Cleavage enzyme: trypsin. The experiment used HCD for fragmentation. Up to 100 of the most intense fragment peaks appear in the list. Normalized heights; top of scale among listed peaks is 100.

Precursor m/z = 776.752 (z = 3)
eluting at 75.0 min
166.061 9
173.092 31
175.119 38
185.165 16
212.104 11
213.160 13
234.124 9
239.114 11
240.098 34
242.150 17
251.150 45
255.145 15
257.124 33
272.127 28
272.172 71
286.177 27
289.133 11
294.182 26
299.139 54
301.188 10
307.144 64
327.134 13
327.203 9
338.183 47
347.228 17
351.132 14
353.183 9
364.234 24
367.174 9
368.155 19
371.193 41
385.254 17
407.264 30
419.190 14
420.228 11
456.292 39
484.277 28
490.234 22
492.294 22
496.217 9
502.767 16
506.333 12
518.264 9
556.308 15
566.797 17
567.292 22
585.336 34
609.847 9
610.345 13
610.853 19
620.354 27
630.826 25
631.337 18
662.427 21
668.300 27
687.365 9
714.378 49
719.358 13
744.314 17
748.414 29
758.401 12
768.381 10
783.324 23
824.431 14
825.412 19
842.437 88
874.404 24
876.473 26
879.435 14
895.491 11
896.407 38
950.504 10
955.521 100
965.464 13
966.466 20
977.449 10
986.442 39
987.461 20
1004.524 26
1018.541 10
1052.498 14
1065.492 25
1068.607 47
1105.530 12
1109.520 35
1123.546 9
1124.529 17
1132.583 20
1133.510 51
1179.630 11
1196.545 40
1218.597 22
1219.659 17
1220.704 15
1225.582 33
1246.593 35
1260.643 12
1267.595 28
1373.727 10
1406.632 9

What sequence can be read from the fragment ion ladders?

Neutral mass 2327.234 Da (precursor m/z 776.752, 3+).

The y ladder begins at 19.018 (water plus a proton) and is read from the C-terminus:
y1 175.119: +156.101 = R
y2 272.172: +97.053 = P
y3 385.254: +113.082 = L/I
y4 456.292: +71.038 = A
y5 585.336: +129.044 = E
y6 714.378: +129.042 = E
y7 842.437: +128.059 = Q
y8 955.521: +113.084 = L/I
y9 1068.607: +113.086 = L/I
The whole peptide (MH+) lies 1259.63 above the last y ion, matching an open gap

With a proton (1.007) as the starting point, the b ladder from the N-terminus reads:
b2 251.150: +250.143 = a gap consistent with H + L/I
b3 364.234: +113.084 = L/I
b4 492.294: +128.060 = Q
b5 620.354: +128.060 = Q
b6 748.414: +128.060 = Q
b7 876.473: +128.059 = Q
b8 1004.524: +128.051 = Q
b9 1132.583: +128.059 = Q
b10 1260.643: +128.060 = Q
b11 1373.727: +113.084 = L/I

That gives [250.143]LQQQQQQQLLQEEALPR; these steps do not settle the rest. L is written for L/I.

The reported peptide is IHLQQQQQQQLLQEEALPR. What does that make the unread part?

IH weighs 250.143, for the gap of 250.143.
Total: 2327.235 Da calculated, 2327.234 Da from the precursor.

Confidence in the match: confident, 99%
Matched peaks:
y8	955.521
y7	842.437
y2	272.172
y6	714.378
y9	1068.607
b2	251.150
LQE internal	371.193
y4	456.292
y1	175.119
y5	585.336
b6	748.414
LLQE internal	484.277
b5	620.354
b7	876.473
b8	1004.524
b10++	630.826
b3	364.234
b4	492.294
b9	1132.583
y7-NH3	825.412
b9++	566.797
y3	385.254
b8++	502.767
y2-NH3	255.145
y7-H2O	824.431
b10	1260.643
y10-NH3	1179.630
b11	1373.727
LQE-H2O internal	353.183
b11++	687.365
Likely interfering peptide: DVEREDIEFIC[+57.0215]K (2+), giving y2 307.144, y3 420.228, b6 744.314, b8 986.442, b9 1133.510, b10 1246.593, b11 1406.632